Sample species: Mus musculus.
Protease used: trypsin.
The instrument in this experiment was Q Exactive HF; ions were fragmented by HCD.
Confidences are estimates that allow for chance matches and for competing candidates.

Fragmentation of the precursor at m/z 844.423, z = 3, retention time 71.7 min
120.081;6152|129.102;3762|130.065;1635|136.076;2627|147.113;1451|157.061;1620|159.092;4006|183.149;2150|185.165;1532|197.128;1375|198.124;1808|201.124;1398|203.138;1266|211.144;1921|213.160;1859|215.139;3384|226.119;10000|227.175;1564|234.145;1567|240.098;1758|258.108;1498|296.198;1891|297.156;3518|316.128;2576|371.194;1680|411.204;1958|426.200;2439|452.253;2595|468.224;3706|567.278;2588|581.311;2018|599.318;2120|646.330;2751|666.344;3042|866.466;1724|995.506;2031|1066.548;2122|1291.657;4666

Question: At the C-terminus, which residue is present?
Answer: Lysine (K)

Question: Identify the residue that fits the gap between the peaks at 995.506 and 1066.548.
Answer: That is a gap of 71.042, so it matches alanine (A) (residue mass 71.037).

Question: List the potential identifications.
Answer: EWLGLLGDEQVPQAESIVDAFSK
Posterior probability: 99%

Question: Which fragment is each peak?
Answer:
  120.081 F immonium
  129.102 y1-H2O
  147.113 y1
  159.092 W immonium
  185.165 internal IV-CO
  197.128 internal VP
  198.124 internal PQ-CO
  201.124 internal SI
  213.160 internal IV
  226.119 internal PQ
  227.175 internal LL
  234.145 y2
  240.098 internal EQ-H2O
  258.108 internal EQ
  297.156 internal PQA
  316.128 b2
  411.204 b3-H2O
  426.200 internal PQAE
  452.253 y4
  468.224 b4-H2O
  567.278 y5
  581.311 b5-H2O
  599.318 b5
  646.330 y12++
  666.344 y6
  866.466 y8
  995.506 y9
  1066.548 y10
  1291.657 y12

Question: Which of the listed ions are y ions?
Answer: y1, y2, y4, y5, y6, y8, y9, y10 and y12.

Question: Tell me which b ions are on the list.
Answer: b2 and b5.

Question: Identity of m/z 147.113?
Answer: For m/z 147.113, the assignment is y1: the last residue (K), charge 1+.

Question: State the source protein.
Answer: Alpha-aminoadipic semialdehyde synthase, mitochondrial (Aass, Q99K67), residues 798 to 820.